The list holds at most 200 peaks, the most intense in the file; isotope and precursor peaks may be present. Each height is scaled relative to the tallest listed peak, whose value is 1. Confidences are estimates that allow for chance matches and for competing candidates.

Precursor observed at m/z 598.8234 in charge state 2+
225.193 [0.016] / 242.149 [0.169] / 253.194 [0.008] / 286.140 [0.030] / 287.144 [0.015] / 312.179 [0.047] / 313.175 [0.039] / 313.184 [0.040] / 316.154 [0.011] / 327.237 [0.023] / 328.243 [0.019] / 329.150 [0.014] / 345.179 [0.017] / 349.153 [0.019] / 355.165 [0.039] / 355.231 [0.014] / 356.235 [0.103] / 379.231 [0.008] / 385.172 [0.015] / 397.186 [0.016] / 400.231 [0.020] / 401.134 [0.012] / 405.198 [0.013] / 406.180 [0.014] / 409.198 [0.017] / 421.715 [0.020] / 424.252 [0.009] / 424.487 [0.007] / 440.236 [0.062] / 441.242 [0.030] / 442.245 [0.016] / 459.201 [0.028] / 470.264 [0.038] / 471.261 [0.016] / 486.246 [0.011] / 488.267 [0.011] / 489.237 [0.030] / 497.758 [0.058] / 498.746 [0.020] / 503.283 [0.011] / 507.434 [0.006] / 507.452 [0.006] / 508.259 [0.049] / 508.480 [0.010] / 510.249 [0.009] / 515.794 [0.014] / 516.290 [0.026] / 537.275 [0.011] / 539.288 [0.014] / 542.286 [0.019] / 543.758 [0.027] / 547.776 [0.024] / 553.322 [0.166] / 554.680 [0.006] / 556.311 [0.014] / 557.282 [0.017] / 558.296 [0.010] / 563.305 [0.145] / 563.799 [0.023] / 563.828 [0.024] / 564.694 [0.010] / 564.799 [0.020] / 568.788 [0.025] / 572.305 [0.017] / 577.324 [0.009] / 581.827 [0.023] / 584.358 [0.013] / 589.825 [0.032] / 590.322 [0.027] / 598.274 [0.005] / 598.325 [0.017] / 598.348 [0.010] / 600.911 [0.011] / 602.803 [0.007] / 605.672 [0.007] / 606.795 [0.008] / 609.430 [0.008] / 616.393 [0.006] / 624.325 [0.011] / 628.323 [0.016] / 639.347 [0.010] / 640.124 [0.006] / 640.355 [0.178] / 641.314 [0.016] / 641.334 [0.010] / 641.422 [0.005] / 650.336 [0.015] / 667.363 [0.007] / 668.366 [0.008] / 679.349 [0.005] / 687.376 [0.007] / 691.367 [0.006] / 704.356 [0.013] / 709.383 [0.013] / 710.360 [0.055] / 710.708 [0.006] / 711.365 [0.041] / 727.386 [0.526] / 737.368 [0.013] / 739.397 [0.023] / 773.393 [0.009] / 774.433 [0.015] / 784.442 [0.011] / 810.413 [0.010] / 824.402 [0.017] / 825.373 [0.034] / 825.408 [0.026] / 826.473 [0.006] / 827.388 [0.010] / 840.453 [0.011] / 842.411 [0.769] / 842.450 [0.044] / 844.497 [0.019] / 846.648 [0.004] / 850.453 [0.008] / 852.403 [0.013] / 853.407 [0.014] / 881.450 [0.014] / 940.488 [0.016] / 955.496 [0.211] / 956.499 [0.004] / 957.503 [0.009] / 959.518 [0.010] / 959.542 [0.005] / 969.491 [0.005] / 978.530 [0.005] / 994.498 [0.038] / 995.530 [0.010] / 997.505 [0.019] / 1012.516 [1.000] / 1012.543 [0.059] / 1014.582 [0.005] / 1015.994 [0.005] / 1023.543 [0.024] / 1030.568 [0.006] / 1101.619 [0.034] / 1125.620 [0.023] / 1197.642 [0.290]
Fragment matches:
y2 312.179
y3 440.236
y4 553.322
y5 640.355
y6 727.386
y7 842.411
y7^2+ 421.715
y8 955.496
y9 1012.516
y10 1125.620
y10^2+ 563.305
b3 242.149
b4 355.231
b5 470.264
y6-H2O 709.383
y6-NH3 710.360
y7-H2O 824.402
y9-H2O 994.498
y9-H2O^2+ 497.758
b6-H2O 539.288
b8-H2O 739.397
a4 327.237
precursor-H2O^2+ 589.825
int. GLD 286.140
y3 isotope 441.242
y3 2nd isotope 442.245
precursor-H2O^2+ isotope 590.322
y6-NH3 isotope 711.365
y8 isotope 956.499
Putative IDs: {"ALGLDSSLQHR": 0.99}
PTMs: none
Elemental formula: C50H85N17O17
Mass error: +1.1 ppm
Explained intensity: 65%
Protein match: DUF3597 domain-containing protein (BruAb2_0856, Q577D7)
Species: Brucella abortus
Neutral mass: 1195.632 Da
Residues whose order the peaks leave open: H10-R11

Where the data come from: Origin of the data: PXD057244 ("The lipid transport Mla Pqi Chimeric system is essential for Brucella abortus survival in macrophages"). The origin of the sample is Brucella abortus. Cells lysed with DDM buffer and sonicated; avidin blocking; MpcA-StrepTag affinity purification on MagStrep XT beads; FASP tryptic digestion; LC-MS/MS on a timsTOF Pro. Recorded for this sample: material: cell lysate; extract: Strep-tag affinity pull-down of MpcA (MagStrep XT beads). Digest: trypsin. Which instrument? timsTOF Pro.